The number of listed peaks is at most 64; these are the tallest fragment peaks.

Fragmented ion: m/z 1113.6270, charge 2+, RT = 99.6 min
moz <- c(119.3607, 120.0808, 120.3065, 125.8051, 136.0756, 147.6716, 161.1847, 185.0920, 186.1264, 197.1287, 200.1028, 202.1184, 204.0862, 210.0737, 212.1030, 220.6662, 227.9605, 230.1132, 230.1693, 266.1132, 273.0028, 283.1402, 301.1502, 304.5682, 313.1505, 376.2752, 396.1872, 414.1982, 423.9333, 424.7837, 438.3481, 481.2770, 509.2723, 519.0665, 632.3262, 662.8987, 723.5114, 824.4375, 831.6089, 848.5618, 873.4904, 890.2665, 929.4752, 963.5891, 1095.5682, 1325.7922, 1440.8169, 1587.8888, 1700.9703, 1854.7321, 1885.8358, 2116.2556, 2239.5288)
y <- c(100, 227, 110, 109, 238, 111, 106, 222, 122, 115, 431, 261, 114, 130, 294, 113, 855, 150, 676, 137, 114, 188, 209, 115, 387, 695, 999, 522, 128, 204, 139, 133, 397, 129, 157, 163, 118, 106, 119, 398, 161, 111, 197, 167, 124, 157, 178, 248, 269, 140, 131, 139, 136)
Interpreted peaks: [(120.08, "Imm-F"), (185.09, "b2"), (230.17, "intact tag"), (283.14, "int(AQT-18)"), (301.15, "int(AQT)"), (313.15, "b3"), (376.28, "y1"), (396.19, "b4-18"), (414.20, "b4"), (509.27, "b5-18"), (662.90, "y7^2"), (848.56, "y3"), (963.59, "y4")]
Match: [Acetyl]-AAQTILFDFTLDK[TMT6plex]DK[TMT6plex]
How sure: almost certain
Close rivals: nothing close
Modified residues: acetylation on the N-terminus, a TMT 6/10/11-plex tag on K13 and a TMT 6/10/11-plex tag on K15
Theoretical neutral mass: 2225.2349 Da
Share of listed intensity explained: 43%
Cleavages seen: 7 of 14
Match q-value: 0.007
Protein match: Spermine synthase, isoform D (Sms, X2JGL7)
Measured neutral mass: 2225.239 Da

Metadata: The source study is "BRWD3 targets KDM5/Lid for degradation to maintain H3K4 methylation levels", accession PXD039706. Taxonomy: Drosophila melanogaster. Experimental condition: material: embryos; time: 18-24 h after egg laying; extract: anti-HA immunoprecipitation; mixed conditions: BRWD3-HA IP and Oregon-R control IP, 3 replicates each. Proteins were cut into peptides with trypsin. Instrument: Orbitrap Fusion, HCD.